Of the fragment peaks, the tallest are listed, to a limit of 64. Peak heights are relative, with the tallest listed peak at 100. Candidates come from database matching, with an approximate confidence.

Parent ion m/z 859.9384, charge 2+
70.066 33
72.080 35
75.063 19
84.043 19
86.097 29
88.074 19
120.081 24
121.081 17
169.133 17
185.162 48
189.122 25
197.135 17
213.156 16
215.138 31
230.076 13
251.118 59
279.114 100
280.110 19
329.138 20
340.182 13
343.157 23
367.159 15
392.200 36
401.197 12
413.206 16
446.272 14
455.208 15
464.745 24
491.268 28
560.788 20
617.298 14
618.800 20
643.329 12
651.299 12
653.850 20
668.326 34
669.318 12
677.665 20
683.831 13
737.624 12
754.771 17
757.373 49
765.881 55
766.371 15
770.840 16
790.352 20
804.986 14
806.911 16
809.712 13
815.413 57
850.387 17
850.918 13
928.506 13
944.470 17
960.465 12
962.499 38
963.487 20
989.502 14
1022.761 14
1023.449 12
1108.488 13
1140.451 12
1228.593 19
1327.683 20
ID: FMLVDDKLPELDNVA
Conf.: moderate
Next best: none close
Observed mass: 1717.862 Da
Annotation:
- 70.07: Imm-P
- 72.08: Imm-V
- 84.04: Imm-E-H2O
- 86.10: Imm-L/I
- 120.08: Imm-F
- 189.12: y2
- 230.08: int DN
- 251.12: a2
- 279.11: b2
- 392.20: b3
- 491.27: b4
- 668.33: int PELDNV
- 757.37: y7
- 765.88: b13++
- 806.91: b14-NH3++
- 815.41: b14++
- 850.92: p-H2O++
- 962.50: b8
- 1228.59: y11
- 1327.68: y12

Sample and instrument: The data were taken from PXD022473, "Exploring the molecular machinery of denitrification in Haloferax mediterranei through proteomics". Species of origin: Haloferax mediterranei ATCC 33500. Sample conditions: strain: R-4 (ATCC 33500); material: membrane fraction (detergent micelles); genotype: wild type; treatment: anaerobic with 50 mM nitrate (denitrifying); time: 6 days anaerobic incubation; medium: 20% salt water with 0.5% yeast extract; extract: Triton X-100 solubilised membrane proteins; method: reversed-phase peptide LC, positive ESI QTOF, Auto MS/MS. Peptides were generated by digestion with trypsin. Peptides were fragmented with CID.